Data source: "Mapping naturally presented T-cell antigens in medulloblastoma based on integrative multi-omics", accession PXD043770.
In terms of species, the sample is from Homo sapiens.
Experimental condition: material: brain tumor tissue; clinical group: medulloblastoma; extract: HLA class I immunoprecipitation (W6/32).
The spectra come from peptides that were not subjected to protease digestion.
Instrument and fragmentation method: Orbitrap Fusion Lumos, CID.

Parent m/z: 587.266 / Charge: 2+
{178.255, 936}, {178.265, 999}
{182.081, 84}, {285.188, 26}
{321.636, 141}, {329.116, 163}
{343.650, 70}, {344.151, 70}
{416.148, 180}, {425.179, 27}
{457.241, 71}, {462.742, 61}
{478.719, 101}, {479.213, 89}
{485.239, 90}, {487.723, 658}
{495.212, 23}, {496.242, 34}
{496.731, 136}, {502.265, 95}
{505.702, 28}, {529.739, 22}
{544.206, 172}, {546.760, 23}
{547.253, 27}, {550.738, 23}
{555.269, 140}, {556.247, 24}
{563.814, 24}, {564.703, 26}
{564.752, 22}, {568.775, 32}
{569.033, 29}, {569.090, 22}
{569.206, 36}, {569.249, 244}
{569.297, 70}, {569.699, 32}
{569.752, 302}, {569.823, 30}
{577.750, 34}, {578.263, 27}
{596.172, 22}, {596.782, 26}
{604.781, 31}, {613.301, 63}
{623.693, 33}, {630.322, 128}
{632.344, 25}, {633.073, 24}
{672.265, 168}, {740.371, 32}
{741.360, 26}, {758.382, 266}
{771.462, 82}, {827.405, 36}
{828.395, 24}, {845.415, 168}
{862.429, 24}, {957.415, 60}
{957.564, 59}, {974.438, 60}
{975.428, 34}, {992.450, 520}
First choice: QPYIQQSM[Oxidation]Y
P(correct): 0.99
PTMs: oxidation on M8
Elemental formula: C52H76N12O17S
Bond coverage: 5 of 8
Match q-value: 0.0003
Protein match: Zinc finger MIZ domain-containing protein 1 (ZMIZ1, Q9ULJ6)
Location: 231-239
Neutral mass: 1172.517 Da
Explained peaks:
- y1, 182.081
- y2, 329.116
- y3, 416.148
- int IQQS, 457.241
- b4-NH3, 485.239
- b4, 502.265
- y4, 544.206
- prec-CH4SO²⁺, 555.269
- prec-H2O²⁺, 578.263
- b5-NH3, 613.301
- b5, 630.322
- y5, 672.265
- b6-H2O, 740.371
- b6-NH3, 741.360
- b6, 758.382
- b7-H2O, 827.405
- b7-NH3, 828.395
- b7, 845.415
- b8-H2O, 974.438
- b8-NH3, 975.428
- b8, 992.450